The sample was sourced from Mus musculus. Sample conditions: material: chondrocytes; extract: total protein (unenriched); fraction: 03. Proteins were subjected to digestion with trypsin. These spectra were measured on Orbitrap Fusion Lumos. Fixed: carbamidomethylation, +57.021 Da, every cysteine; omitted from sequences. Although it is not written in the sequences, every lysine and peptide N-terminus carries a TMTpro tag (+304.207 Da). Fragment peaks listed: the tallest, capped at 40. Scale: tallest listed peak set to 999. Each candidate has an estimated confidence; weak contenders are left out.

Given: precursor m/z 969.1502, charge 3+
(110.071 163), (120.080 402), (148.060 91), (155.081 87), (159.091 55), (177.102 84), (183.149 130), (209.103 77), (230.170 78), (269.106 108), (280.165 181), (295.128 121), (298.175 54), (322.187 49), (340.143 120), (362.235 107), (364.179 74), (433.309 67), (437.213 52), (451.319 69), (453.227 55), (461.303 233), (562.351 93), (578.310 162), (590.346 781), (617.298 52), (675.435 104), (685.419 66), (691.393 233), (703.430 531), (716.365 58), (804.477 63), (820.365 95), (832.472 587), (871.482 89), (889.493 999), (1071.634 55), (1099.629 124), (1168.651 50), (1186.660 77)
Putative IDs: {"GVEIEGPLSAQTNWDIAHMISGFE": 0.90}
Calculated monoisotopic mass: 2904.4288 Da; Mass error: -0.0 ppm; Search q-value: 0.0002; Organism: Mus musculus; Precursor neutral mass: 2904.429 Da; Order not fixed by the main ion series: P7-L8, A10-A17, H18-G22
Fragment annotation:
- imm. H, 110.071
- imm. F, 120.080
- y1, 148.060
- int(GP), 155.081
- imm. W, 159.091
- int(AH), 209.103
- int(HM), 269.106
- int(PLS-H2O), 280.165
- y2, 295.128
- int(PLS), 298.175
- int(IAH), 322.187
- int(AHM), 340.143
- b1, 362.235
- a2, 433.309
- int(DIAH), 437.213
- int(IAHM), 453.227
- b2, 461.303
- a3, 562.351
- b3, 590.346
- a4, 675.435
- b4-H2O, 685.419
- b4, 703.430
- a5, 804.477
- y7, 820.365
- b5, 832.472
- b6-H2O, 871.482
- b6, 889.493
- a8, 1071.634
- b8, 1099.629
- b9-H2O, 1168.651
- b9, 1186.660